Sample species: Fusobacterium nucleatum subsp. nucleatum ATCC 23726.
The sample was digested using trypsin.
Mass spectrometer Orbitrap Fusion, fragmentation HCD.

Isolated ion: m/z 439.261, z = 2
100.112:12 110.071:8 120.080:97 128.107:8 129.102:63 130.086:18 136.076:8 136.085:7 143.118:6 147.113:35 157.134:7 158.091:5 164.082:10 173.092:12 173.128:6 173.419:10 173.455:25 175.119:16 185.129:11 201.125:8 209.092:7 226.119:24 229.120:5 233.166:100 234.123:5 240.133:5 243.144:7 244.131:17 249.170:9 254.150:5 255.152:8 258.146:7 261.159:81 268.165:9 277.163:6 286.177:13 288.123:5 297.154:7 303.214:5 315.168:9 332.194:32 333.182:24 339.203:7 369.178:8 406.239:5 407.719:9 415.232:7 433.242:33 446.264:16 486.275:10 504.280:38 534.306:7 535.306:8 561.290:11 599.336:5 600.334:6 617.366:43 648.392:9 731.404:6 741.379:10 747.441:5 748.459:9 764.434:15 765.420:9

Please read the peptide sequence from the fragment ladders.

The 2+ precursor ion, m/z 439.261, has neutral mass 876.507 Da.

y ladder (C-terminus first), start = water + proton (19.018):
y1 147.113: +128.095 = K
y3 332.194: +185.081 = a gap that may be A + N, or G + Q (this step gives no order)
y4 433.242: +101.048 = T
y5 504.280: +71.038 = A
y7 764.434: +260.154 = a gap that may be F + L/I (this step gives no order)
The gap from the last y ion to the whole peptide (MH+) is 113.08, which corresponds to L/I

b fragments, read from the N-terminus, starting with one proton (1.007):
b2 261.159: +260.152 = a gap that may be F + L/I (this step gives no order)
b? 617.366: +356.207 = an unresolved gap
b? 731.404: +114.038 = N
Delta mass, final b ion to full peptide (MH+ minus water): 128.10 = K

b 261.159 plus y 764.434 differs from the neutral mass plus two protons by 147.07 = F
b 261.159 plus y 504.280 differs from the neutral mass plus two protons by 113.08 = L/I
b 617.366 plus y 332.194 differs from the neutral mass plus two protons by 71.04 = A

Result: IFLATANK, 876.507 Da (calculated). These steps cannot tell L from I.

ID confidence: 0.99
Peak labels:
y1 147.113
y3 332.194
y4 433.242
y5 504.280
y7 764.434
b2 261.159
b6 617.366
b7 731.404
y1-H2O 129.102
y1-NH3 130.086
y2-H2O 243.144
y2-NH3 244.131
y3-NH3 315.168
y4-H2O 415.232
y5-H2O 486.275
y6-NH3 600.334
a2 233.166
int LA-CO 157.134
int AT 173.092
int LA 185.129
int LAT-H2O 268.165
int LAT 286.177
immonium F 120.080